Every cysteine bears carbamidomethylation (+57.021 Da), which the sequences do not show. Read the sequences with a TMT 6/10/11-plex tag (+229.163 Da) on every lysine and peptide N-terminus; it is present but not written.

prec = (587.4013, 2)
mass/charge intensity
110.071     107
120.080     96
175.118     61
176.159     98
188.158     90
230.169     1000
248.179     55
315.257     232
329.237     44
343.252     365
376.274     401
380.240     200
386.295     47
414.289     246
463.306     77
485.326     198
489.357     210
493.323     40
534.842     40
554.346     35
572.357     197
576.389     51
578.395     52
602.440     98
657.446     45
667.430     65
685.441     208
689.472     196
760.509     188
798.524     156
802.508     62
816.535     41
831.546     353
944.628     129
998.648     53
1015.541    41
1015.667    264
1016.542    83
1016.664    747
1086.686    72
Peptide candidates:
* LAASLLK (99%)
Modifications: only the fixed ones
Theoretical neutral mass: 1172.7898 Da
Error: -1.5 ppm
Explained intensity: 64%
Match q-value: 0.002
Order taken from the database: none
Fragment annotation:
  376.274 y1
  489.357 y2
  602.440 y3
  689.472 y4
  760.509 y5
  831.546 y6
  343.252 b1
  414.289 b2
  485.326 b3
  572.357 b4
  685.441 b5
  798.524 b6
  554.346 b4-H2O
  667.430 b5-H2O
  315.257 a1
  386.295 a2
  657.446 a5
  578.395 prec-H2O(2+)
  230.169 intact tag

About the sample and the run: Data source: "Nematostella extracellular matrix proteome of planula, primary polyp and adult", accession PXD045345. Sampled organism(s): Nematostella vectensis. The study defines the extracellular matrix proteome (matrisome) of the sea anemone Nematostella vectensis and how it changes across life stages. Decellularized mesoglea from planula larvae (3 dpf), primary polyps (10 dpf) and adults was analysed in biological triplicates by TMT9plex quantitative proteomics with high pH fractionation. Recorded for this sample: material: decellularized mesoglea (extracellular matrix). Digestion of the proteins employed trypsin. The mass spectrometer used for acquisition was Q Exactive.